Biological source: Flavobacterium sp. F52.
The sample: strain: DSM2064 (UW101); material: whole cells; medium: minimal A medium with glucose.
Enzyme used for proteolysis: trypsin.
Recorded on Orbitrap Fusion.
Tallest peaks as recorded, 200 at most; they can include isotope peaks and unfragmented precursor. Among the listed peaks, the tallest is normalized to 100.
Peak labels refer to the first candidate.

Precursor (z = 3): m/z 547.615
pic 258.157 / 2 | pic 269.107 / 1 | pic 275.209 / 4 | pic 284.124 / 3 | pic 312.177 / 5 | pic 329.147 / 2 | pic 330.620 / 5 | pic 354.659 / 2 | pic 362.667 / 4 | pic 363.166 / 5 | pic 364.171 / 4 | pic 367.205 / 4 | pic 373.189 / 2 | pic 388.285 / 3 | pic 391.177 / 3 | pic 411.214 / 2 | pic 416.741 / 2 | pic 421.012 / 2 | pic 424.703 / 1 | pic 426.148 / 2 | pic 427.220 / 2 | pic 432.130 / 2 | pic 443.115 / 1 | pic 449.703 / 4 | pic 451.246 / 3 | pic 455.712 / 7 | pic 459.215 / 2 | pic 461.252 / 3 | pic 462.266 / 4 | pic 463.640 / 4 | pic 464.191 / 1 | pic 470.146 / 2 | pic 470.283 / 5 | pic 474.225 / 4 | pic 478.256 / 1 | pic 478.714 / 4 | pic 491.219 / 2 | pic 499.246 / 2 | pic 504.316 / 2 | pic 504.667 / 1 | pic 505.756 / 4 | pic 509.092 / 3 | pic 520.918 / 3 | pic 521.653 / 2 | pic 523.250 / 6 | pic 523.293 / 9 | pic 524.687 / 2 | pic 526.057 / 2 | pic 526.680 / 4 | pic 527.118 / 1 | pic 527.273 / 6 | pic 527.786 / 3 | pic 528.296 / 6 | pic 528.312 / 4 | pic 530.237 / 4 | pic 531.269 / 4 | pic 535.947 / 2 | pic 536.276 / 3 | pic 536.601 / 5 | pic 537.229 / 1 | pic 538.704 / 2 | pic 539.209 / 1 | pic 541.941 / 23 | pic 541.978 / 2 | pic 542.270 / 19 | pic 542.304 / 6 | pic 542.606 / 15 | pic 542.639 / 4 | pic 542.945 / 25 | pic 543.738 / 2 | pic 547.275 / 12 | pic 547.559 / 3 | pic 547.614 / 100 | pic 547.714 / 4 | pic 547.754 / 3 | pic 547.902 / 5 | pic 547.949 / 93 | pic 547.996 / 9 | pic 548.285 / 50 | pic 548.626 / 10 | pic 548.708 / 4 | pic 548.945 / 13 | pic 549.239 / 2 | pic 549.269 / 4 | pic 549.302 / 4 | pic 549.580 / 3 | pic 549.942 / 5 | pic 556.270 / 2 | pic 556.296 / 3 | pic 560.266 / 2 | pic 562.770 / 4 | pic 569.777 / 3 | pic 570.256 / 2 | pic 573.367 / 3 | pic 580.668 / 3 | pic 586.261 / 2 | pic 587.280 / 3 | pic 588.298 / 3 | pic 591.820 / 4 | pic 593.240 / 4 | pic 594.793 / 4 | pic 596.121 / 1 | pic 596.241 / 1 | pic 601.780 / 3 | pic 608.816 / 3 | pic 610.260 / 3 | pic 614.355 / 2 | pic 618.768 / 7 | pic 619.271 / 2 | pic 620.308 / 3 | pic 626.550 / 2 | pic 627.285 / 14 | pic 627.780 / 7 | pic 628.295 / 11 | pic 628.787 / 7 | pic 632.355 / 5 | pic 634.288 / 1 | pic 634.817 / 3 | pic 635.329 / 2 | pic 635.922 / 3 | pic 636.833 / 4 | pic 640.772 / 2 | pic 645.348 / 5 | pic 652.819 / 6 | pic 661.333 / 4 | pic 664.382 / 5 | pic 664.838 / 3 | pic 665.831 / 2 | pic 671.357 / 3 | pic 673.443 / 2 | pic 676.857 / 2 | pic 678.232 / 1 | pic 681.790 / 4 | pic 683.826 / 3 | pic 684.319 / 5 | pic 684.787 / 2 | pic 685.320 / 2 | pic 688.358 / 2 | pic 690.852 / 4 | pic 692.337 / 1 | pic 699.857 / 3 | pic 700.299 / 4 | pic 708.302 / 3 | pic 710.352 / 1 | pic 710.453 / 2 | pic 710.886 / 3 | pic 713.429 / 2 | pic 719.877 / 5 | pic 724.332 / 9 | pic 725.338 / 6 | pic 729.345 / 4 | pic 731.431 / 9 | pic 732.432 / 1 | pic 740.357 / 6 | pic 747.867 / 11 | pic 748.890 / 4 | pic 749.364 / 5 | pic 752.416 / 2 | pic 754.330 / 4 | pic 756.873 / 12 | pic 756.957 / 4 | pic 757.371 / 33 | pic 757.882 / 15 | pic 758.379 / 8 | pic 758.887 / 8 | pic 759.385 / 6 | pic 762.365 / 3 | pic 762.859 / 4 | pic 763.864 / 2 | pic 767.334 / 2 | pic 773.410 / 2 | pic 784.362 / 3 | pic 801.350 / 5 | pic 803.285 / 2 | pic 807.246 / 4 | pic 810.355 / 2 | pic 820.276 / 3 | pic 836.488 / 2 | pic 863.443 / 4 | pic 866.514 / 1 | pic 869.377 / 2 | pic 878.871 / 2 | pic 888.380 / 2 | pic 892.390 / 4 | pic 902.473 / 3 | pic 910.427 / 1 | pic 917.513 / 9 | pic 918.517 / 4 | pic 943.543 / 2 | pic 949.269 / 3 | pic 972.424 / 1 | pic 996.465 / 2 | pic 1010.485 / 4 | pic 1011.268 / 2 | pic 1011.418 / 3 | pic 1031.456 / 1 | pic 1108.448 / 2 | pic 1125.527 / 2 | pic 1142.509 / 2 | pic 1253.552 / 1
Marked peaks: 275.209 -> y2 +KK; 388.285 -> y3 +L; 632.355 -> y5 +ED; 731.431 -> y6 +V; 917.513 -> y7 +W; 527.786 -> y8²⁺ +H; 591.820 -> y9²⁺ +Q; 635.329 -> y10²⁺ +S; 699.857 -> y11²⁺ +E; 756.873 -> y12²⁺ +N; 459.215 -> b4; 587.280 -> b5 +Q; 724.332 -> b6 +H; 362.667 -> b6²⁺; 910.427 -> b7 +W; 455.712 -> b7²⁺; 569.777 -> b9²⁺ +VE; 1253.552 -> b10 +D; 627.285 -> b10²⁺; 683.826 -> b11²⁺ +L; 747.867 -> b12²⁺ +K; 614.355 -> y5-H2O; 713.429 -> y6-H2O; 690.852 -> y11-H2O²⁺; 570.256 -> b5-NH3; 892.390 -> b7-H2O; 618.768 -> b10-NH3²⁺; 541.941 -> p-NH3³⁺; 542.270 -> p-NH3³⁺ 13C; 542.606 -> p-NH3³⁺ 13C2; 542.945 -> p-NH3³⁺ 13C3; 619.271 -> b10-NH3²⁺ 13C; 725.338 -> b6 13C; 732.432 -> y6 13C; 918.517 -> y7 13C
Proposed sequence: KNESQHWVEDLKK - 99%
Modifications: none
Formula: C72H113N21O23
Theoretical neutral mass: 1639.8318 Da
Backbone bonds with an ion: 12 of 12
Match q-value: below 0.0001